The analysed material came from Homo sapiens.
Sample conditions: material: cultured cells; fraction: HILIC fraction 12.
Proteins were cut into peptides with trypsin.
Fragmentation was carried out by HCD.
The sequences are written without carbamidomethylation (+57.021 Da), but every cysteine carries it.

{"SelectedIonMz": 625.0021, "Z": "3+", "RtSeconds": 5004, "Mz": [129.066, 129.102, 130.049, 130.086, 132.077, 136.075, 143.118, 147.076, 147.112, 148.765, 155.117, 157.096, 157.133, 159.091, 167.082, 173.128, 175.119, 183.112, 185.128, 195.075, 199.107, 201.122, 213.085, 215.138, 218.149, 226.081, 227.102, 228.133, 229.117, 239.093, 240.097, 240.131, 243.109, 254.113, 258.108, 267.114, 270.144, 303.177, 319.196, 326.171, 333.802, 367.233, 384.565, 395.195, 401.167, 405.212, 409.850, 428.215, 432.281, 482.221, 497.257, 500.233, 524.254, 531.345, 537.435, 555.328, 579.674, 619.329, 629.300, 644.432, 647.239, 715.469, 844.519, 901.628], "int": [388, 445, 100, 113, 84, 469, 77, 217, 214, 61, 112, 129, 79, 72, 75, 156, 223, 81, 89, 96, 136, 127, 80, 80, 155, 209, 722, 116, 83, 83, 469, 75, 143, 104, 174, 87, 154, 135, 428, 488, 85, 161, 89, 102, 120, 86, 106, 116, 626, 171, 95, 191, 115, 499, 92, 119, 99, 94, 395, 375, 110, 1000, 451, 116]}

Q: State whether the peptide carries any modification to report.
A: No, there is none to report.

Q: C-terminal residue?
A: Lysine (K).

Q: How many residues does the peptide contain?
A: It contains 18 residues.

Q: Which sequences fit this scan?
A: SSPEVSSINQEALVLTAK (very high)

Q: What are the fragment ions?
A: 129.102 -> y1-H2O | 130.086 -> y1-NH3 | 147.076 -> a2 | 147.112 -> y1 | 201.122 -> y2-NH3 | 218.149 -> y2 | 254.113 -> b3-H2O | 319.196 -> y3 | 326.171 -> int(PEV) | 401.167 -> b4 | 432.281 -> y4 | 482.221 -> b5-H2O | 500.233 -> b5 | 531.345 -> y5 | 619.329 -> precursor-NH3+++ | 644.432 -> y6 | 715.469 -> y7 | 844.519 -> y8

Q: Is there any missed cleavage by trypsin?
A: Zero.

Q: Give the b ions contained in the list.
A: b4 and b5.

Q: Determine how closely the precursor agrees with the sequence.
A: Since the calculated m/z is 625.0020, the error works out to +0.2 ppm.